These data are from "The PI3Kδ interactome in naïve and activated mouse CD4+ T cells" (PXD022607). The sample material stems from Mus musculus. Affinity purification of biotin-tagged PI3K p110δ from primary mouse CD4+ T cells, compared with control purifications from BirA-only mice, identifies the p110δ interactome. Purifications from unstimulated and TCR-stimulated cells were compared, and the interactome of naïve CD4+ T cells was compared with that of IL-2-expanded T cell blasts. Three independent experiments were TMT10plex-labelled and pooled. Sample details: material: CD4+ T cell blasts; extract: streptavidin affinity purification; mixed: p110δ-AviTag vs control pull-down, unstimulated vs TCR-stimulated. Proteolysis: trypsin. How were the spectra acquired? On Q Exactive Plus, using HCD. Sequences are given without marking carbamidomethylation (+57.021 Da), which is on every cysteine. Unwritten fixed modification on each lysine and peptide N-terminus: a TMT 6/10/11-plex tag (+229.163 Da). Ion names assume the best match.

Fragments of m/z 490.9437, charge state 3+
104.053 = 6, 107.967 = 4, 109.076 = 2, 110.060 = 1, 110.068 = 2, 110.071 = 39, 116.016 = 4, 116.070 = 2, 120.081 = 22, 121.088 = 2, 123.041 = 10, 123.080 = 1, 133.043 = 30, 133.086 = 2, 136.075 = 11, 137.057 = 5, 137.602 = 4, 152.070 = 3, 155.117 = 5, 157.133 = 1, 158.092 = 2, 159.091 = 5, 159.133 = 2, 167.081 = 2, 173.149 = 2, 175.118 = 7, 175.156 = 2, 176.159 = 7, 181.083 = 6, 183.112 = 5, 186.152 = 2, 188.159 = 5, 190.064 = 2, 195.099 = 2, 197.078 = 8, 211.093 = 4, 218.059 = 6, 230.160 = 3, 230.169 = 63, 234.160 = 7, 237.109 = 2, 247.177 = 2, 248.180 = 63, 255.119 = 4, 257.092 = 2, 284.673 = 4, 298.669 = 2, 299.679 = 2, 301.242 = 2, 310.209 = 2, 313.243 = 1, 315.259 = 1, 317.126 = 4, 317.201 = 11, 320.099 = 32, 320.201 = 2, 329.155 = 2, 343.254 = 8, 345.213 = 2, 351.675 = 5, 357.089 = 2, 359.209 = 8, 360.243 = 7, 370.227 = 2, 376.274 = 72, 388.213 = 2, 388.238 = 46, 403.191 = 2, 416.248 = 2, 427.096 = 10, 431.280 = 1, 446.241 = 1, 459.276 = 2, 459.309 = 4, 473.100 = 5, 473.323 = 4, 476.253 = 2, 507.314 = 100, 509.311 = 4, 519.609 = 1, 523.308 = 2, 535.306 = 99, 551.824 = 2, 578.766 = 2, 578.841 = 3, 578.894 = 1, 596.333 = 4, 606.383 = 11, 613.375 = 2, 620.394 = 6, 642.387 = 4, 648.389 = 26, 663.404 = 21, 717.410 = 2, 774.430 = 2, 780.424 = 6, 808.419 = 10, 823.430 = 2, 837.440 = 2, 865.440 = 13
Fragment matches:
- 507.31: y2
- 535.31: b3
- 376.27: y1
- 230.17: tag ion
- 388.24: b2
- 133.04: imm C(cam)
- 648.39: b4
- 120.08: imm F
- 663.40: y4
- 865.44: b6
- 317.20: b1
- 606.38: y3
- 808.42: b5
- 360.24: a2
- 104.05: imm M
- 620.39: a4
- 218.06: internal CG
- 780.42: a5
- 317.13: internal CGV
- 823.43: y5
- 837.44: a6
- 370.23: b2-H2O
- 190.06: internal CG-CO
Best hit: SAFLCGVMK
ID confidence: 0.99
Lower-ranked matches: -
Calculated mass: 1469.8140 Da
Mass error: -3.2 ppm
Explained intensity: 60%
Bonds covered: 8 of 8
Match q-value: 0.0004
Neutral mass: 1469.809 Da
Order not shown by the fragments: none